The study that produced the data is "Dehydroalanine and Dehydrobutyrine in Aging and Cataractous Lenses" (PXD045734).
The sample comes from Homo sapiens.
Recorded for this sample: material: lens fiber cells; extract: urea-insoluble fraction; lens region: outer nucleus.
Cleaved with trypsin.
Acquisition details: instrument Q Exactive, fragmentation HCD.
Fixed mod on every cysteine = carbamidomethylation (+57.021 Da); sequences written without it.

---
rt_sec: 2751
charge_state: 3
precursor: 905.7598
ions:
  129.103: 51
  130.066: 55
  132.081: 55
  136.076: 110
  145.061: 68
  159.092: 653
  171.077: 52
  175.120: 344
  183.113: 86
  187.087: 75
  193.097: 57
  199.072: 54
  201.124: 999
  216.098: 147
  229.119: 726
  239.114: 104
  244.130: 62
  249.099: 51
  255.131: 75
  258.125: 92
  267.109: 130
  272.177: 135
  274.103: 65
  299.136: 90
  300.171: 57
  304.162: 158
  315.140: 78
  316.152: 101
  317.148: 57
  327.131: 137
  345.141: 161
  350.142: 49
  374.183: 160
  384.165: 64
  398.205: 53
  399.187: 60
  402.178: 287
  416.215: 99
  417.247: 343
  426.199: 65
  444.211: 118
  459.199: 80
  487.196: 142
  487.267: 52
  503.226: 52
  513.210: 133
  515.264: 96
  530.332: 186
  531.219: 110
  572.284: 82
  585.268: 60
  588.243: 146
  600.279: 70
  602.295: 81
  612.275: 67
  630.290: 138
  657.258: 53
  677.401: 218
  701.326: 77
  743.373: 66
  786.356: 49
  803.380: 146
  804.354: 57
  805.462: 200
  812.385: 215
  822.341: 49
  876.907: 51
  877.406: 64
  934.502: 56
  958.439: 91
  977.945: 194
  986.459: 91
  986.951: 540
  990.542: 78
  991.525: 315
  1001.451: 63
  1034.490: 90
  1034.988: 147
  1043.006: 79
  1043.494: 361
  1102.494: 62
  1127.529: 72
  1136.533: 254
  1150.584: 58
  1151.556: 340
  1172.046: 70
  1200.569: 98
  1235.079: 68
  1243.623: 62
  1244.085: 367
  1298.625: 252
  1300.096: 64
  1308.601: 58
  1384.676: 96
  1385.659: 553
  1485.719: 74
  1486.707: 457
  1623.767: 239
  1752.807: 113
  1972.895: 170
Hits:
1) VESGAWIGYEHTSFCGQ(deam)QFILER: 0.95
Molecular formula: C122H175N31O38S
Precursor mass error: +5.2 ppm
Cleavages seen: 22 of 22
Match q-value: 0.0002
Organism: Homo sapiens
Neutral mass: 2714.258 Da
Assignments:
m/z 201.124: a2
m/z 229.119: b2
m/z 159.092: immonium W
m/z 1385.659: y11
m/z 986.951: y16^2
m/z 1486.707: y12
m/z 1244.085: y21^2
m/z 1043.494: y17^2
m/z 175.120: y1
m/z 417.247: y3
m/z 1151.556: y9
m/z 991.525: y8
m/z 402.178: int SGAW
m/z 1136.533: y18^2
m/z 1298.625: y10
m/z 1623.767: y13
m/z 677.401: y5
m/z 812.385: y13^2
m/z 805.462: y6
m/z 977.945: y16-18^2
m/z 530.332: y4
m/z 1972.895: y16
m/z 345.141: int ESGA
m/z 304.162: y2
m/z 1034.988: y17-17^2
m/z 216.098: int SGA
m/z 803.380: y13-18^2
m/z 487.196: int GYEH
m/z 630.290: b6
m/z 272.177: int WI-28
m/z 267.109: int EH
m/z 444.211: b5
m/z 1752.807: y14
m/z 531.219: int YEHT
m/z 136.076: immonium Y
m/z 239.114: int HT
m/z 316.152: b3
m/z 416.215: a5
m/z 1200.569: y20^2
m/z 258.125: int AW
m/z 958.439: y15^2
m/z 1034.490: y17-18^2
m/z 602.295: a6
m/z 1127.529: y18-18^2
m/z 1172.046: y19^2
m/z 145.061: int SG
m/z 1235.079: y21-18^2
m/z 612.275: b6-18
m/z 743.373: b7
m/z 426.199: b5-18
m/z 274.103: int ESG
m/z 877.406: y14^2 M+1
m/z 1300.096: y22-17^2
m/z 1308.601: y22^2
m/z 300.171: int WI
m/z 934.502: y7
m/z 876.907: y14^2
m/z 249.099: int EH-18